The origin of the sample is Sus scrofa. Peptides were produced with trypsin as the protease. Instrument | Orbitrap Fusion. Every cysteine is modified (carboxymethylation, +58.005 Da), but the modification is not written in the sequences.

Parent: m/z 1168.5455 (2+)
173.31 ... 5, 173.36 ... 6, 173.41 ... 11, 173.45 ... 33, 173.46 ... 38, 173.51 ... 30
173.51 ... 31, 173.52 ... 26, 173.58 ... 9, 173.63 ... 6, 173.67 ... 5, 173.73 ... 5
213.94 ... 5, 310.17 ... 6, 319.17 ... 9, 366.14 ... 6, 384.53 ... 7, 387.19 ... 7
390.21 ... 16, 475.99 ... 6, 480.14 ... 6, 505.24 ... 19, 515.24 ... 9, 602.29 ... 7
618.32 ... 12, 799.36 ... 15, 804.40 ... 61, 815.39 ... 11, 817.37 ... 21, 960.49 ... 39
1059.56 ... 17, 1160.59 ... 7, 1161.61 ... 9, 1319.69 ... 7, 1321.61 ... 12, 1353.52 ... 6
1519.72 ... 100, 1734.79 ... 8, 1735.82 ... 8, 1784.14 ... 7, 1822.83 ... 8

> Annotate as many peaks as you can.
319.17  y3
390.21  y4
505.24  y5
618.32  y6
804.40  y7
960.49  y9
1059.56  y10
1160.59  y11
1321.61  y12
1519.72  y14
1734.79  y16
387.19  b4
515.24  b5
602.29  b6
817.37  b8
815.39  y15-H2O^2
799.36  b8-H2O

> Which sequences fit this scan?
VASEQSSQPTCTVGVWIDAGSR, near certain, 99%

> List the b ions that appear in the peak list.
b4, b5, b6 and b8.

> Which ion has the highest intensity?
Assignment for m/z 1519.72: y14, i.e. the last 14 residues (PTCTVGVWIDAGSR), charge 1+.

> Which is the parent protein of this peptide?
Cytochrome b-c1 complex subunit 1, mitochondrial (UQCRC1, A0A8D1W7V9), residues 60 to 81.

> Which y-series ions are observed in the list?
y3, y4, y5, y6, y7, y9, y10, y11, y12, y14 and y16.